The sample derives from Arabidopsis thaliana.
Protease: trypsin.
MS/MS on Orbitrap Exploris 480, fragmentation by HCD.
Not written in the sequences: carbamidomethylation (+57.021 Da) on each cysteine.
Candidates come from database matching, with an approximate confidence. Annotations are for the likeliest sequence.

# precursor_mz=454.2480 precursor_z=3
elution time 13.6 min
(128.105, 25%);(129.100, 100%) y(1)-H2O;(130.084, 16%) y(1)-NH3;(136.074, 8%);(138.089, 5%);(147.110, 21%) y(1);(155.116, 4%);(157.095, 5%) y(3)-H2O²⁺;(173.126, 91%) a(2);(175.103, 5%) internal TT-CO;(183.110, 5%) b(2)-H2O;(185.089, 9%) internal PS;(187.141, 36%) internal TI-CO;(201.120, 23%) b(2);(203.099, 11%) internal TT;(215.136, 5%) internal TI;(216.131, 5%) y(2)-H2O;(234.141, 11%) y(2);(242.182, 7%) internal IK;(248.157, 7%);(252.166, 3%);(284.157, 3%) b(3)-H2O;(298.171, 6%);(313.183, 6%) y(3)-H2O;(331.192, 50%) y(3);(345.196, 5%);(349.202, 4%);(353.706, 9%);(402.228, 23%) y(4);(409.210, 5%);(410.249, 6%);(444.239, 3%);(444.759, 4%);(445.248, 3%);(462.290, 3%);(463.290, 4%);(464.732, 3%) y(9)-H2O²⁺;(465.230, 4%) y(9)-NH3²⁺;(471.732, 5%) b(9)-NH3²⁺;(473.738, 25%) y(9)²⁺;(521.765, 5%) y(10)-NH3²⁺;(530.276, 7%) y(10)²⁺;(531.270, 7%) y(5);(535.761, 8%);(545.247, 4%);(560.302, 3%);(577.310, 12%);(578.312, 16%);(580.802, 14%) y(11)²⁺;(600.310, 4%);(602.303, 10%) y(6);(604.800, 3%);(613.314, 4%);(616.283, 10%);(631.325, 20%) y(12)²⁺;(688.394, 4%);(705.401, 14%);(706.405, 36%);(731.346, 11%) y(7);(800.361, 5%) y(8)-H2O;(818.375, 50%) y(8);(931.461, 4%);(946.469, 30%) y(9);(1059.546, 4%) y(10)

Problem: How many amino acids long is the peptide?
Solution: 13 amino acid residues.

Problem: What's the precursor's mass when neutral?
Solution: 1359.722 Da, which is the difference m/z − 1.00728 multiplied by 3.

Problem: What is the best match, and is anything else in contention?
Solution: VTTIKSEAEAPSK
Posterior probability: 99%
Close rivals: none in contention
Further peaks fit a co-eluting peptide: SLKDLTTK (2+, m/z 453.27): 248.157 y(2), 349.202 y(3), 444.239 b(4), 577.310 y(5), 705.401 y(6)